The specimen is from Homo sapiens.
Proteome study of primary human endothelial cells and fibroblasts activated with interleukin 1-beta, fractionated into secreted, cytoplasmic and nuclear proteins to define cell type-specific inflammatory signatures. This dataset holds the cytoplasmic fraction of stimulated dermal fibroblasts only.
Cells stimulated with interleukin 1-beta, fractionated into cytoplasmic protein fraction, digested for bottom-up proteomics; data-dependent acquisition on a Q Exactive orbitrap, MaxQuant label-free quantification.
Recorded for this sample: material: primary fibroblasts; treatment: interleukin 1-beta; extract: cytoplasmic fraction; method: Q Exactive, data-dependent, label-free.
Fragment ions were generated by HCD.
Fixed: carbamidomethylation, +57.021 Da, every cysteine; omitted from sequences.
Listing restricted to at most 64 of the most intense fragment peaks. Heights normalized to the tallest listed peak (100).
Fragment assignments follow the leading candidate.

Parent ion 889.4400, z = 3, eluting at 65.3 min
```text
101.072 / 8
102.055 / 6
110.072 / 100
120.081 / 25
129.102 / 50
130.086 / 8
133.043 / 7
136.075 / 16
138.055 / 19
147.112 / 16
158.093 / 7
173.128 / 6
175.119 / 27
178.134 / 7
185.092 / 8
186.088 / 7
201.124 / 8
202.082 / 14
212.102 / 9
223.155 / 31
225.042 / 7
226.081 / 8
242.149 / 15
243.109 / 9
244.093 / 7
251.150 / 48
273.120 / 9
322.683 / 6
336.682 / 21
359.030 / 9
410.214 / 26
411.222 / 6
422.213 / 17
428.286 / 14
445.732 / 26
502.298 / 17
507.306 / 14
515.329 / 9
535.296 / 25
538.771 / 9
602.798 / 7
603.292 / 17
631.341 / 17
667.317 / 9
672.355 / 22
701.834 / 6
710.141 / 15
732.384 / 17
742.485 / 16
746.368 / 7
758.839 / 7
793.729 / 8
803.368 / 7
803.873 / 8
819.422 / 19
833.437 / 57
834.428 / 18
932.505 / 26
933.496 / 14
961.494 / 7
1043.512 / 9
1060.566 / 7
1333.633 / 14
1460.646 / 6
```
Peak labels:
- 147.112: y_1 +K
- 502.298: y_4 +NQL
- 631.341: y_5 +E
- 732.384: y_6 +T
- 833.437: y_7 +T
- 932.505: y_8 +V
- 1060.566: y_9 +Q
- 251.150: b_2 +HL
- 422.213: b_4 +GN
- 535.296: b_5 +I
- 672.355: b_6 +H
- 336.682: b_6^2+
- 819.422: b_7 +F
- 410.214: b_7^2+
- 445.732: b_8^2+ +A
- 961.494: b_9 +A
- 602.798: b_11^2+ +NE
- 1333.633: b_12 +E
- 667.317: b_12^2+
- 803.368: b_15^2+ +SNA
- 129.102: y_1-18
- 130.086: y_1-17
- 701.834: b_13-18^2+
- 758.839: b_14-18^2+
- 223.155: a_2
- 507.306: a_5
- 158.093: int(AN-28)
- 173.128: int(VT-28)
- 186.088: int(AN)
- 201.124: int(VT)
- 202.082: int(SN)
- 226.081: int(NE-18)
- 242.149: int(QL)
- 243.109: int(NQ)
- 244.093: int(NE)
- 273.120: int(SNA)
- 101.072: immonium Q
- 102.055: immonium E
- 110.072: immonium H
- 120.081: immonium F
- 803.873: b_15^2+ isotope
Sequences that fit:
1) HLGNIHFAANEESNAQVTTENQLK at M+1 (fairly confident, 90%)
Chemical formula: C113H177N35O40; Calculated monoisotopic mass: 2664.2892 Da; Backbone bonds with an ion: 16 of 23; Precursor neutral mass: 2665.298 Da (M+1 peak)